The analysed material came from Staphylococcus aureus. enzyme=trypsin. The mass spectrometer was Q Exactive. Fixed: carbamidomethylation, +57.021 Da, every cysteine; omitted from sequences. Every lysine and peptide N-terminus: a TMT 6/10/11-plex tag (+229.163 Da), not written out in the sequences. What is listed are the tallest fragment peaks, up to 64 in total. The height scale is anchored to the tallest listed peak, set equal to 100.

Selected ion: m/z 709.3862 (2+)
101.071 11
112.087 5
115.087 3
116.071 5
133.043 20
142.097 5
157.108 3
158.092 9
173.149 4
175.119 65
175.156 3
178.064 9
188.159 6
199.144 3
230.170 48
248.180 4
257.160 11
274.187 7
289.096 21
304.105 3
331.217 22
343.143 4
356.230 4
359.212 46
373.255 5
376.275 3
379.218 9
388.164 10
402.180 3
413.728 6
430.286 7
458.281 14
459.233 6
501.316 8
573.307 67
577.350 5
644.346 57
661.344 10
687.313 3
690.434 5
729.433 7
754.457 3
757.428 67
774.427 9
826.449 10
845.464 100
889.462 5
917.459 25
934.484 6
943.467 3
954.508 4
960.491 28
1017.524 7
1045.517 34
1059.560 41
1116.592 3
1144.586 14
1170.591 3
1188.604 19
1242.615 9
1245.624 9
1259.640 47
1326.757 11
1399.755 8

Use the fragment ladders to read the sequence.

The precursor ion at m/z 709.3862 carries charge 2+, so its neutral mass is 1416.758 Da.

y ions in order from the C-terminus, measured from water plus a proton (19.018):
y1 175.119: +156.101 = R
y2 274.187: +99.068 = V
y3 373.255: +99.068 = V
y4 501.316: +128.061 = Q
y5 661.344: +160.028 = C(+57.02)
y6 774.427: +113.083 = L/I
y7 845.464: +71.037 = A
y8 960.491: +115.027 = D
y9 1059.560: +99.069 = V
Step from the last y ion to MH+: 358.21 = E with the terminal +229.16

The b ladder begins at 1.007 (a proton) and is read from the N-terminus:
b1 359.212: +358.205 = E with the terminal +229.16
b2 458.281: +99.069 = V
b3 573.307: +115.026 = D
b4 644.346: +71.039 = A
b5 757.428: +113.082 = L/I
b6 917.459: +160.031 = C(+57.02)
b7 1045.517: +128.058 = Q
b8 1144.586: +99.069 = V
Spacing between the final b ion and MH+ minus water: 255.17 = possibly R + V (order not shown)

With a calculated mass of 1416.760 Da, EVDAICQVVR is the matched peptide. Telling L from I takes more than these masses.

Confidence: 0.99
Matched peaks:
* 175.12 = y1
* 274.19 = y2
* 373.26 = y3
* 501.32 = y4
* 661.34 = y5
* 774.43 = y6
* 845.46 = y7
* 960.49 = y8
* 1059.56 = y9
* 359.21 = b1
* 458.28 = b2
* 573.31 = b3
* 644.35 = b4
* 757.43 = b5
* 917.46 = b6
* 1045.52 = b7
* 1144.59 = b8
* 157.11 = y1-H2O
* 158.09 = y1-NH3
* 257.16 = y2-NH3
* 356.23 = y3-NH3
* 943.47 = y8-NH3
* 331.22 = a1
* 430.29 = a2
* 729.43 = a5
* 889.46 = a6
* 1017.52 = a7
* 1116.59 = a8
* 199.14 = VV internal
* 289.10 = CQ internal
* 388.16 = CQV internal
* 402.18 = ICQ internal
* 101.07 = imm Q
* 112.09 = imm R-NH3
* 133.04 = imm C(cam)
* 230.17 = whole tag